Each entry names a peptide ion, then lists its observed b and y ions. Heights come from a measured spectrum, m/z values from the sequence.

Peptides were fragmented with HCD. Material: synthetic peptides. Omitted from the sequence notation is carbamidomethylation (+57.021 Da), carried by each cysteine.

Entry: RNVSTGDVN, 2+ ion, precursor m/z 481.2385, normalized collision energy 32
133.061	120 y_1
232.129	20 y_2
271.151	20 b_2
370.220	50 b_3
457.252	60 b_4
558.299	60 b_5
615.321	70 b_6
730.348	999 b_7
829.416	100 b_8

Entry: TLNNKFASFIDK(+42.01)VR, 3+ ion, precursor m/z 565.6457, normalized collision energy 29
175.119	80 y_1
215.139	190 b_2
274.187	80 y_2
280.164	20 y_4²⁺
329.182	10 b_3
336.706	100 y_5²⁺
410.240	40 y_6²⁺
438.732	20 b_8²⁺
443.225	20 b_4
444.293	220 y_3
489.274	30 y_8²⁺
559.320	999 y_4
571.320	30 b_5
626.856	100 y_10²⁺
672.404	619 y_5
683.878	70 y_11²⁺
718.388	50 b_6
740.899	539 y_12²⁺
789.425	90 b_7
797.441	50 y_13²⁺
819.472	180 y_6
876.457	140 b_8
906.504	240 y_7
977.541	200 y_8
1023.526	160 b_9
1124.610	210 y_9

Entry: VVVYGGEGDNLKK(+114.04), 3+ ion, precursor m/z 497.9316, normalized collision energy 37
199.144	999 b_2
261.156	240 y_1
298.213	120 b_3
366.206	20 y_5²⁺
389.251	450 y_2
459.238	70 y_7²⁺
487.749	60 y_8²⁺
502.335	160 y_3
516.259	20 y_9²⁺
597.791	20 y_10²⁺
616.378	120 y_4
731.405	160 y_5
788.426	220 y_6
917.469	150 y_7
974.490	140 y_8
1031.512	220 y_9
1194.575	40 y_10

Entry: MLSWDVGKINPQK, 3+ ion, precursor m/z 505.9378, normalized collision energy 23
147.113	20 y_1
245.132	130 b_2
332.164	20 b_3
372.224	10 y_3
442.272	30 y_8²⁺
486.267	10 y_4
499.785	50 y_9²⁺
592.825	70 y_10²⁺
599.351	10 y_5
636.341	999 y_11²⁺
692.883	330 y_12²⁺
784.468	30 y_7
998.563	20 y_9